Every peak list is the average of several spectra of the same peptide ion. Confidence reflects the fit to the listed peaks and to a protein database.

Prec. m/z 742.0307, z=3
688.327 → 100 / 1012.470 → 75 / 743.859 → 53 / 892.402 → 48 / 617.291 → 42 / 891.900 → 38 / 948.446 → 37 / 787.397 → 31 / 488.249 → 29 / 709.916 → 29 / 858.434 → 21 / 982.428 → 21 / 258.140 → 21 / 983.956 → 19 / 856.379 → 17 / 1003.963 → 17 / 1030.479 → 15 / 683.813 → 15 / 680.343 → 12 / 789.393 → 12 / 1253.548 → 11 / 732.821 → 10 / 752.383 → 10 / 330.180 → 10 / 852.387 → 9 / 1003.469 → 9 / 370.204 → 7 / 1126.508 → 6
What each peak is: y(6) 688.33, y(20)++ 1012.47, y(17)++ isotope 892.40, y(5) 617.29, y(17)++ 891.90, y(18)++ 948.45, y(7) 787.40, y(4) 488.25, y(8) 858.43, b(3) 258.14, y(19)++ 983.96, y(16)++ 856.38, y(20)-NH3++ 1003.96, y(10) 1030.48, b(14)++ 683.81, y(14)-NH3++ 732.82, y(20)-H2O++ 1003.47, y(11)-H2O 1126.51
Likeliest peptide: SLGALAMVHAENGDAVAEGQQR
Estimated confidence: 0.99
Modifications: none | Molecular formula: C91H150N30O33S | Calculated monoisotopic mass: 2223.0702 Da

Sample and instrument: The analysed material came from Zea mays. MS2 fragmentation method: CID.